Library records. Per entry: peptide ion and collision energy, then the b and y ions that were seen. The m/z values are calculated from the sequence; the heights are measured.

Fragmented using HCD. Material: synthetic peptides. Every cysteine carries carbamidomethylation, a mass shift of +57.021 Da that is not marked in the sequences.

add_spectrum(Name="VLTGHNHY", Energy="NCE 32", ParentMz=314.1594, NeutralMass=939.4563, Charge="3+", x=np.array([182.0812,213.1598,285.6246,314.1353,319.1401,364.6592,433.1830,570.2419,627.2634,728.3110]), int=np.array([54,9,49,39,100,29,65,22,45,38]), assignment=["y1","b2","y4++","y5++","y2","y6++","y3","y4","y5","y6"])

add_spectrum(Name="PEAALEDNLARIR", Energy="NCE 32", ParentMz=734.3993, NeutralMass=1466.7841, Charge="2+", x=np.array([175.1190,227.1026,288.2030,298.1397,369.1768,371.7378,429.2512,482.2609,585.8331,611.3035,621.3517,685.8730,742.4683,857.4952,986.5378,1099.6218,1180.5957,1293.6797]), int=np.array([71,49,12,47,36,38,13,10,11,9,100,18,60,16,9,11,11,12]), assignment=["y1","b2","y2","b3","b4","y6++","y7++","b5","y10++","b6","y11++","y12++","y6","y7","y8","y9","b11","b12"])

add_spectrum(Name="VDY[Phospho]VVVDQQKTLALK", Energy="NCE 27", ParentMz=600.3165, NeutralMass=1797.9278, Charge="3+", x=np.array([147.1128,215.1026,260.1969,331.2340,337.2340,444.3181,458.1323,465.2926,522.8060,545.3657,557.2007,572.3402,621.8745,656.2691,671.4086,673.4607,678.3158,755.3375,770.3763,792.9235,801.5193,850.4370,929.5778,998.4230,1044.6047,1143.6732,1242.7416]), int=np.array([13,20,7,5,1,2,37,8,15,8,28,29,40,17,27,7,3,6,2,54,4,100,4,1,11,5,2]), assignment=["y1","b2","y2","y3","y6++","y4","b3","y8++","y9++","y5","b4","y10++","y11++","b5","y12++","y6","b11++","b6","b13++","y13++","y7","y14++","y8","b8","y9","y10","y11"])

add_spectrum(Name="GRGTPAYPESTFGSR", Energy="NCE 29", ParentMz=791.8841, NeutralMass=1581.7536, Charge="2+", x=np.array([175.1190,214.1299,271.1513,319.1725,372.1990,522.2433,567.2885,606.2882,654.3206,703.3522,880.4159,929.4476,1043.4792,1114.5164,1117.5272,1211.5691,1264.5957,1369.6383]), int=np.array([33,33,4,4,25,7,6,28,54,62,100,42,28,7,6,64,12,51]), assignment=["y1","b2","b3","y3","b4","y9++","y5","y11++","y6","b7","y8","b9","y9","y10","b11","y11","b12","y13"])

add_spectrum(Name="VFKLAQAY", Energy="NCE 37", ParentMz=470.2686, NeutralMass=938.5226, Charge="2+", x=np.array([182.0812,247.1441,253.1183,381.1768,488.3231,559.3602,565.2980,687.4188,693.3930,758.4559,840.4614]), int=np.array([100,10,18,3,12,8,3,5,17,2,7]), assignment=["y1","b2","y2","y3","b4","b5","y5","b6","y6","b7","y7"])

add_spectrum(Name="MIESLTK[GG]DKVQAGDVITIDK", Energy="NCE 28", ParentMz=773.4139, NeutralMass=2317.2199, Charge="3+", x=np.array([147.1128,245.1318,262.1397,374.1744,375.2238,461.2065,476.2715,530.2877,589.3555,643.8694,694.3661,701.3828,822.4518,860.4724,872.9756,929.5176,931.5095,973.0337,1029.0510,1037.5549,1059.5681,1094.0970,1158.6365]), int=np.array([21,46,14,15,7,8,14,5,6,6,7,8,18,20,49,32,20,63,29,100,22,9,10]), assignment=["y1","b2","y2","b3","y3","b4","y4","y10++","y5","y12++","b11++","y13++","y14++","y8","y15++","y16++","y9","y17++","b18++","y18++","y10","y19++","y11"])

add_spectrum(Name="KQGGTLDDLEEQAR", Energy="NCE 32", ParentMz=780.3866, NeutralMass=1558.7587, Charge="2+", x=np.array([175.1190,246.1561,257.1608,314.1823,371.2037,374.2146,472.2514,503.2572,529.2617,544.7646,585.3355,632.2998,700.3624,716.3392,745.3839,815.3893,860.4108,928.4734,975.4378,1057.5160,1088.5219,1186.5586,1189.5696,1246.5909,1303.6124,1314.6172,1385.6543,1431.6710]), int=np.array([15,9,15,3,3,12,4,20,1,1,4,13,10,8,37,10,36,2,36,4,22,3,10,13,100,2,2,23]), assignment=["y1","y2","b2","b3","b4","y3","b5","y4","b10++","y9++","b6","y5","b7","y13++","y6","b8","y7","b9","y8","b10","y9","b11","y10","y11","y12","b12","b13","y13"])

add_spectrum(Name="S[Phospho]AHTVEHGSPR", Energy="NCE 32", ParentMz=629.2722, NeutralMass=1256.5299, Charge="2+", x=np.array([175.1190,272.1717,359.2037,376.1017,416.2252,441.7250,477.1494,510.2545,545.7731,553.2841,682.3267,781.3951,882.4428]), int=np.array([26,12,5,8,15,6,3,35,10,31,30,38,100]), assignment=["y1","y2","y3","b3","y4","y8++","b4","y9++","y10++","y5","y6","y7","y8"])

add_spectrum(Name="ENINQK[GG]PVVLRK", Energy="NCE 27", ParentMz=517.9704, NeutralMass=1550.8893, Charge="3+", x=np.array([147.1128,244.0928,258.1868,303.2139,356.2474,357.1768,416.2980,421.2118,471.2198,477.3164,515.3664,541.3456,598.3671,599.2784,614.4348,654.9092,703.3992,711.4875,711.9306,841.4163,953.6255]), int=np.array([2,20,3,3,45,3,12,2,3,25,27,16,65,5,14,31,3,100,7,2,2]), assignment=["y1","b2","y4++","y2","y6++","b3","y3","b6++","b4","y7++","y4","y8++","y9++","b5","y5","y10++","b11++","y6","y11++","b6","y7"])

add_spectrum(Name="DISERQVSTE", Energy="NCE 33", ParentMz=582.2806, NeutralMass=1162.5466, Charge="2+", x=np.array([148.0604,229.1183,249.1081,316.1503,336.1401,365.1799,458.2302,601.2940,719.3682,729.3526,828.4210,848.4108,915.4531,935.4429,1016.5007]), int=np.array([51,24,56,5,7,6,5,14,10,31,33,6,35,100,10]), assignment=["y1","b2","y2","b3","y3","b6++","b8++","b5","y6","b6","b7","y7","b8","y8","b9"])

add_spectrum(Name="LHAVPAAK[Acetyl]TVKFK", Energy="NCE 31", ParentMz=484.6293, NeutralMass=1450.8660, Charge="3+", x=np.array([147.1128,251.1503,259.6579,294.1812,295.1765,311.6998,322.1874,396.7525,415.7478,421.2558,422.2762,432.2711,466.2716,467.7896,516.3160,518.3085,521.3446,565.8502,589.3456,601.3688,622.3923,660.3828,669.8983,792.4978,830.4883,863.5349,934.5720,1031.6248]), int=np.array([11,51,6,19,1,5,30,10,1,48,20,9,1,4,100,2,14,8,11,6,42,9,3,18,3,18,9,20]), assignment=["y1","b2","b5++","y2","b6++","y5++","b3","y6++","b8++","b4","y3","y7++","b9++","y8++","y9++","b5","y4","y10++","b6","y11++","y5","b7","y12++","y6","b8","y7","y8","y9"])

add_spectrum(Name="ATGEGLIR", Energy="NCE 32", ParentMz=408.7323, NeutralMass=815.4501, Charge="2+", x=np.array([173.0921,175.1190,288.2030,401.2871,458.3085,587.3511,644.3726,745.4203]), int=np.array([18,22,11,6,53,18,100,9]), assignment=["b2","y1","y2","y3","y4","y5","y6","y7"])

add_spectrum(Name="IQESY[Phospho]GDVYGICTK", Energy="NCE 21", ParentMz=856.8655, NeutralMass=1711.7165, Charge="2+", x=np.array([147.1128,242.1499,248.1605,371.1925,408.1911,578.2966,701.2542,736.2942,741.3600,800.3235,840.4284,873.3026,972.3710,1012.4768,1135.4343,1255.5065,1305.5399,1342.5385,1471.5811]), int=np.array([5,100,8,50,70,53,8,40,73,51,19,9,24,47,17,22,23,54,68]), assignment=["y1","b2","y2","b3","y3","y5","b5","y12++","y6","y13++","y7","b7","b8","y9","b9","y10","b11","y11","y12"])